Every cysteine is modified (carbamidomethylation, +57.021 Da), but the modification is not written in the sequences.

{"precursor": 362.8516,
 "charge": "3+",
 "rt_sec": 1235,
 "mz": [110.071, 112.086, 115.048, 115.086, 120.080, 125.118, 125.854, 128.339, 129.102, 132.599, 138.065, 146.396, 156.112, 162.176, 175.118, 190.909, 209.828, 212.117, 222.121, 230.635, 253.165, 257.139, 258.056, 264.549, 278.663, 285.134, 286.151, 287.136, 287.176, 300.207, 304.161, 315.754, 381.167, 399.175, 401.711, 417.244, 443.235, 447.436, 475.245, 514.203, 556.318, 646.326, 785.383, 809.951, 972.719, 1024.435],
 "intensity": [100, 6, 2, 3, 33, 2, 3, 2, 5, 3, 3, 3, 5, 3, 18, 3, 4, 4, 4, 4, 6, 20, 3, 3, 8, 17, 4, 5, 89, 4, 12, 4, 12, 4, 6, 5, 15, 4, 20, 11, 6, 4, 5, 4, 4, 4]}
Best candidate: HFNDLRER, 99%
Formula: C46H71N17O14
Calculated monoisotopic mass: 1085.5366 Da
Precursor mass error: -3.4 ppm
Matched intensity: 82%
Species: Flavobacterium johnsoniae
Order taken from the database: none
Interpreted peaks:
y1 +R: 175.118
y2 +E: 304.161
y3^2+ +R: 230.635
y4^2+ +L: 287.176
y6^2+ +ND: 401.711
y7^2+ +F: 475.245
b2 +HF: 285.134
b3 +N: 399.175
b4 +D: 514.203
y2-H2O: 286.151
y2-NH3: 287.136
y3-NH3: 443.235
y3-NH3^2+: 222.121
y4-NH3: 556.318
y4-NH3^2+: 278.663
y6-NH3: 785.383
b3-H2O: 381.167
a2: 257.139
H immonium: 110.071
R-NH3 immonium: 112.086
F immonium: 120.080

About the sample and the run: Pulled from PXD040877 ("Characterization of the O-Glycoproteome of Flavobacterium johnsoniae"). The material is from Flavobacterium johnsoniae UW101. The sample: strain: UW101; extract: SDS-PAGE gel bands, trypsin digest. Cleaved with trypsin. The instrument was Orbitrap Fusion Lumos.